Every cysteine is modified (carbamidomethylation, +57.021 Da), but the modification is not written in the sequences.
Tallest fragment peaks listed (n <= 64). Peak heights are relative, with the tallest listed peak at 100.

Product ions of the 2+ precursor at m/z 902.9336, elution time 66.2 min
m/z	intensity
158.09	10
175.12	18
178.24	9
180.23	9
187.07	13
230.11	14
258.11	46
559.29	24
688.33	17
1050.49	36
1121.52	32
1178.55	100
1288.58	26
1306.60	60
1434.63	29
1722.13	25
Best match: ADALQQGASQFEQQAGR
Certainty: 99%
Formula: C74H117N25O28; Precursor error: +1.5 ppm
Peaks accounted for:
175.12: y1
559.29: y5
688.33: y6
1050.49: y9
1121.52: y10
1178.55: y11
1306.60: y12
187.07: b2
258.11: b3
158.09: y1-NH3
1288.58: y12-H2O
230.11: a3

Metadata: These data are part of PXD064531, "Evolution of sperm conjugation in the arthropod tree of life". Recorded for this sample: organism: Lepyronia quadrangularis; material: spermatostyles (pooled from several males); extract: SDS-PAGE gel slice, in-gel tryptic digest; fraction: gel slice 4. Cleavage enzyme: trypsin. The mass spectrometer was Orbitrap Fusion Lumos.